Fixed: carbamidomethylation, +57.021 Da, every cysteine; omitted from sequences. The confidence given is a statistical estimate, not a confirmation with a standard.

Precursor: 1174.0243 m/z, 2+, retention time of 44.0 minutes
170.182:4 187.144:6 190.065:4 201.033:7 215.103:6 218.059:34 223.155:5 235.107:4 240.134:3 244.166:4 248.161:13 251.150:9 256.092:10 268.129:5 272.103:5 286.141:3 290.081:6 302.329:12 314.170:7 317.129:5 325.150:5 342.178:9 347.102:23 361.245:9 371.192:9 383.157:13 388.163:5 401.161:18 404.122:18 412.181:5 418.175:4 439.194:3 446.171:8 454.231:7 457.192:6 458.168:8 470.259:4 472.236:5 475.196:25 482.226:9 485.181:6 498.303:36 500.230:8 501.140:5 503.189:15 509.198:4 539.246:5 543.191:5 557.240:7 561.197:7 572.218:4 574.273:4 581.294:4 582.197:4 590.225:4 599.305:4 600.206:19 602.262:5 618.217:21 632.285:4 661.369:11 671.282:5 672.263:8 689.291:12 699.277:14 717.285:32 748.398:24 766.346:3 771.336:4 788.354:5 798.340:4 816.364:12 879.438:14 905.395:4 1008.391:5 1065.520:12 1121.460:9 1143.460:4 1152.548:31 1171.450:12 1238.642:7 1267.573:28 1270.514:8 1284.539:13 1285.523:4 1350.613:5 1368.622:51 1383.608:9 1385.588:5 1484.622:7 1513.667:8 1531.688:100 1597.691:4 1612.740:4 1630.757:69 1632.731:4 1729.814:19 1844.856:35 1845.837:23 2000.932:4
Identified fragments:
248.161  y2 +TK
361.245  y3 +I
498.303  y4 +H
661.369  y5 +Y
748.398  y6 +S
879.438  y7 +M
1065.520  y8 +W
1152.548  y9 +S
1267.573  y10 +D
1368.622  y11 +T
1531.688  y12 +Y
766.346  y12^2
1630.757  y13 +V
1729.814  y14 +V
1844.856  y15 +D
2000.932  y17 +GV
218.059  b2 +GC
347.102  b3 +E
404.122  b4 +G
503.189  b5 +V
618.217  b6 +D
717.285  b7 +V
816.364  b8 +V
1350.613  y11-H2O
1513.667  y12-H2O
1612.740  y13-H2O
485.181  b5-H2O
600.206  b6-H2O
699.277  b7-H2O
798.340  b8-H2O
190.065  a2
475.196  a5
590.225  a6
689.291  a7
788.354  a8
215.103  internal VD
223.155  internal HI-CO
251.150  internal HI
268.129  internal EGV-H2O
286.141  internal EGV
290.081  internal CE
314.170  internal VDV
371.192  internal GVDV
388.163  internal SYH
446.171  internal CEGV
Peptide candidates:
1. GCEGVDVVYTDSWMSYHITK [very strong, 99%]
Elemental formula: C103H151N25O34S2 | Precursor mass error: +1.9 ppm | Intensity explained: 69% | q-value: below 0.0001 | Source protein: ornithine carbamoyltransferase (QR46_4600, A0A132NMX2) | Species: Giardia duodenalis | Residues whose order the peaks leave open: G1-C2, T19-K20

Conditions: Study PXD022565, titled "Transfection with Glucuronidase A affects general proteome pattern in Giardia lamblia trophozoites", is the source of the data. The biological material was derived from Giardia duodenalis assemblage B. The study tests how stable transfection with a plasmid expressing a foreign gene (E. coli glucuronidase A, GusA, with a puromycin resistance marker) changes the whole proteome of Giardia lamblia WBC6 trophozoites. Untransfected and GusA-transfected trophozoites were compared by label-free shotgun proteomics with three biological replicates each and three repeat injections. Digestion protease: trypsin. The fragmentation method was HCD, and the measurements were made on Q Exactive HF.